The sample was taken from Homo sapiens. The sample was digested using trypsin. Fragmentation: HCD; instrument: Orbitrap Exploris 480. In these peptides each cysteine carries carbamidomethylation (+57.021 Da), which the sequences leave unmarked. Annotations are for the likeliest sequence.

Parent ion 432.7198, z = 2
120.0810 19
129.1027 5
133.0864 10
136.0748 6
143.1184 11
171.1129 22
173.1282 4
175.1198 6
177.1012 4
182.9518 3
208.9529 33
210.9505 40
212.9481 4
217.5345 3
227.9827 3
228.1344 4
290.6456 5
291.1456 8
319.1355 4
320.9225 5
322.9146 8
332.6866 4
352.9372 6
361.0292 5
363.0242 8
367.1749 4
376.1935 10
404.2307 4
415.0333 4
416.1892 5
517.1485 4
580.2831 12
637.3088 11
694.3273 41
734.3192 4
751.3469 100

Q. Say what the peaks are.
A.
- 120.08: imm. F
- 143.12: a2
- 171.11: b2
- 175.12: y1
- 228.13: b3
- 290.65: y6(2+)
- 367.17: y9-H2O(2+)
- 376.19: y4
- 416.19: y5-NH3
- 580.28: y6
- 637.31: y7
- 694.33: y8
- 734.32: y9-NH3
- 751.35: y9

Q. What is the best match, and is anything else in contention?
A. LGGGFGGGSR [secure]